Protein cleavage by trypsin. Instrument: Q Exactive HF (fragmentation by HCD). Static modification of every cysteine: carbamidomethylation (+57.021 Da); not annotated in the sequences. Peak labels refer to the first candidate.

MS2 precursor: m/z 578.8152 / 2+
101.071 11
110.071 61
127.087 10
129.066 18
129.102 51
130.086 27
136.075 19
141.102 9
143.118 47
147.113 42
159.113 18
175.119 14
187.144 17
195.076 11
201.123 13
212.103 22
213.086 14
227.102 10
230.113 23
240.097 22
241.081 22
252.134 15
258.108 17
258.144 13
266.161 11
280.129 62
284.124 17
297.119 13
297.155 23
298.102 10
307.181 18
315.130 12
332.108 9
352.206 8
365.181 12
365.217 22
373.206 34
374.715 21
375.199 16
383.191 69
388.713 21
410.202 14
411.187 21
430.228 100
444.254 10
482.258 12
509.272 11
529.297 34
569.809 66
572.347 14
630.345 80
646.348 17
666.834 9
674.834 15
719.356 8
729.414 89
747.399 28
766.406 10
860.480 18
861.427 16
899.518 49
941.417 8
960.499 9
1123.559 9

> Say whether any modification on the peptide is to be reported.
No, there is none to report.

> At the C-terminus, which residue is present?
K = lysine.

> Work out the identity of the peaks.
* 147.113 = y1
* 373.206 = y3
* 430.228 = y4
* 529.297 = y5
* 630.345 = y6
* 729.414 = y7
* 899.518 = y9
* 258.108 = b2
* 315.130 = b3
* 129.102 = y1-H2O
* 130.086 = y1-NH3
* 258.144 = y2-H2O
* 240.097 = b2-H2O
* 241.081 = b2-NH3
* 297.119 = b3-H2O
* 298.102 = b3-NH3
* 410.202 = b4-H2O
* 411.187 = b4-NH3
* 509.272 = b5-H2O
* 766.406 = b8-H2O
* 101.071 = a1
* 230.113 = a2
* 569.809 = precursor-H2O²⁺
* 201.123 = internal VT
* 227.102 = internal PE
* 284.124 = internal GPE
* 383.191 = internal VGPE

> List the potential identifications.
QEGIVTVGPEK, probability 99%
Likely also present: HKPIHYVAASEDLQK/3 at m/z 579.31, with b2 266.161, y6 719.356, y8 861.427, y9 960.499, y10 1123.559